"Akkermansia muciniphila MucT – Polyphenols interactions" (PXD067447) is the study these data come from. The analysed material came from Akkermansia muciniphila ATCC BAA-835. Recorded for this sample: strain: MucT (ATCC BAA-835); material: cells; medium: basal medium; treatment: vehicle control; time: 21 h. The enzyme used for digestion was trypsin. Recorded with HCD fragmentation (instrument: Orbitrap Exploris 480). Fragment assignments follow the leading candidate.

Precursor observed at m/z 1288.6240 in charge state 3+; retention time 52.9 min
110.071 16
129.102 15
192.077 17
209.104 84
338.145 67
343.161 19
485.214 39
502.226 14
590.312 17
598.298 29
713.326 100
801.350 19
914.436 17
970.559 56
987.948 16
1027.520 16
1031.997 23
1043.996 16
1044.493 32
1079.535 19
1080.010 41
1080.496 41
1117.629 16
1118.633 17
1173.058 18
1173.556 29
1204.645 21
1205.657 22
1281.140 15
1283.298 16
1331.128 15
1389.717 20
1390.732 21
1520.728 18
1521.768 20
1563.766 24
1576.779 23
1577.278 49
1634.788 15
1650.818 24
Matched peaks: y6+ at 590.312; y10+ at 970.559; y11+ +F at 1117.629; y12+ +S at 1204.645; y14+ +NA at 1389.717; b2+ +AH at 209.104; b3+ +E at 338.145; b4+ +F at 485.214; b5+ +L at 598.298; b6+ +D at 713.326; b19++ at 1043.996; y1-H2O+ at 129.102; int AEAA at 343.161; immonium H at 110.071; b19++ isotope at 1044.493; y11+ isotope at 1118.633; y12+ isotope at 1205.657; y14+ isotope at 1390.732
Possible sequences:
1. AHEFLDPDAEGVTHPDELLAWMNASFPLGLTAEAAK (probable, 90%)
Mods: none
Formula: C174H259N43O55S
Calculated monoisotopic mass: 3862.8512 Da
Intensity explained: 55%
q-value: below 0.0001
Observed mass: 3862.850 Da